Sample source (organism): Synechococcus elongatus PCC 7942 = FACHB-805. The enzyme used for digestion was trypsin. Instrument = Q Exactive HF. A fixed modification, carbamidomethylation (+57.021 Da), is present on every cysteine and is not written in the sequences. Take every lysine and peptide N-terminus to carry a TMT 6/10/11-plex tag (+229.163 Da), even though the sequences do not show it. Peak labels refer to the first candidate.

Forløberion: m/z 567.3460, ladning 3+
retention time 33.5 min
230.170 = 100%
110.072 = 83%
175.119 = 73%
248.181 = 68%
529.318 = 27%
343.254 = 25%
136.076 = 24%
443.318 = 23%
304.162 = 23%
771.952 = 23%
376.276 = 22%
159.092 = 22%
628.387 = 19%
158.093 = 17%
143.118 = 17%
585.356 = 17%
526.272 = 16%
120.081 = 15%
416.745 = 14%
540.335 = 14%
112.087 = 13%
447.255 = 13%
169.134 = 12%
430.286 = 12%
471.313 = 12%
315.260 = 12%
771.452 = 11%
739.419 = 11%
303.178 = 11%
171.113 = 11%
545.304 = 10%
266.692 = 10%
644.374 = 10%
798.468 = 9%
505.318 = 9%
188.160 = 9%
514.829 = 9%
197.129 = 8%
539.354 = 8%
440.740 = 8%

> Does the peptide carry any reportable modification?
No, there is none to report.

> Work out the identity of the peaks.
imm(R-NH3) 112.087; y1-NH3 158.093; y1 175.119; tag ion 230.170; y2++ 266.692; a1 315.260; b1 343.254; a2 443.318; b2 471.313; b3 585.356; b5 798.468

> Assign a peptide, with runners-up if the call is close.
#1 LQNVNLQEKR (prob. 99%)

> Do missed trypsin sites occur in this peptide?
Number missed: 1, directly after K9.

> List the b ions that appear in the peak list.
b1, b2, b3 and b5.

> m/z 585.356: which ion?
The ion b3 accounts for m/z 585.356: the first 3 residues (LQN), charge 1+.

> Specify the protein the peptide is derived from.
Large ribosomal subunit protein bL28 (rpmB, Q31S95), residues 28 to 37.